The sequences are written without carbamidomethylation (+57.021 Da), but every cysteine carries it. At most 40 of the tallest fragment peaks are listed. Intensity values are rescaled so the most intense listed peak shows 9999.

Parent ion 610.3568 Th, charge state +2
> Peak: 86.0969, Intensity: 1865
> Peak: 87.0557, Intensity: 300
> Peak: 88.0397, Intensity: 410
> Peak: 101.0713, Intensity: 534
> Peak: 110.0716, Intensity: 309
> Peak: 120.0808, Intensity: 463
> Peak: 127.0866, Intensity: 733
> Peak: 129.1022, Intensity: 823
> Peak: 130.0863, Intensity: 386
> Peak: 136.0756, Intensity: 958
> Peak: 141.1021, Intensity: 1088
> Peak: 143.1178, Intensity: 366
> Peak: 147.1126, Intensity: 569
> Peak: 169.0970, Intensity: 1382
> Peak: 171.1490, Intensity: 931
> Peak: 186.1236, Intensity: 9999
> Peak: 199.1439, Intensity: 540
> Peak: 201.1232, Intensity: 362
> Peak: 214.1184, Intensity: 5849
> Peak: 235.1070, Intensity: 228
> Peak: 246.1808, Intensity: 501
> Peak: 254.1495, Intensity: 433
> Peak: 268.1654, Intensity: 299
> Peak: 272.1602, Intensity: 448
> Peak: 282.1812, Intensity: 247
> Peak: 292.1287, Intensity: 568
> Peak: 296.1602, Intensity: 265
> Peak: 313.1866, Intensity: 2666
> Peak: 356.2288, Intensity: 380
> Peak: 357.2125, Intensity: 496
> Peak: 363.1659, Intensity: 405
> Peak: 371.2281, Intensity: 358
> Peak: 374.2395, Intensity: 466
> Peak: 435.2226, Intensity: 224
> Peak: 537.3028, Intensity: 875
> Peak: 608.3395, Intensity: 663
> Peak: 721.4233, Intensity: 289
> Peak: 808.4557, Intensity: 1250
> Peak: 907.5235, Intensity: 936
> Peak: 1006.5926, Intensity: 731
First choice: NVVVSLAYQVK (confidence 0.99)
Modifications: none; Elemental formula: C56H94N14O16; Theoretical neutral mass: 1218.6972 Da; Backbone bonds with an ion: 9 of 10; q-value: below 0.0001
Peak assignments: 147.11: y1 | 246.18: y2 | 374.24: y3 | 537.30: y4 | 608.34: y5 | 721.42: y6 | 808.46: y7 | 907.52: y8 | 1006.59: y9 | 214.12: b2 | 313.19: b3 | 129.10: y1-H2O | 130.09: y1-NH3 | 356.23: y3-H2O | 357.21: y3-NH3 | 296.16: b3-NH3 | 87.06: a1 | 186.12: a2 | 171.15: int. VV-CO | 199.14: int. VV | 201.12: int. SL | 235.11: int. AY | 254.15: int. SLA-H2O | 272.16: int. SLA | 292.13: int. YQ | 363.17: int. AYQ | 371.23: int. VSLA | 435.22: int. SLAY | 86.10: Imm-L/I | 101.07: Imm-Q | 136.08: Imm-Y

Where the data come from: The sample derives from Aliivibrio salmonicida LFI1238. Experimental condition: strain: LFI1238; medium: minimal medium with 1% beta-chitin as sole carbon source; time: mid-exponential phase. The protease here was trypsin. Fragmentation by HCD; spectra measured on Q Exactive.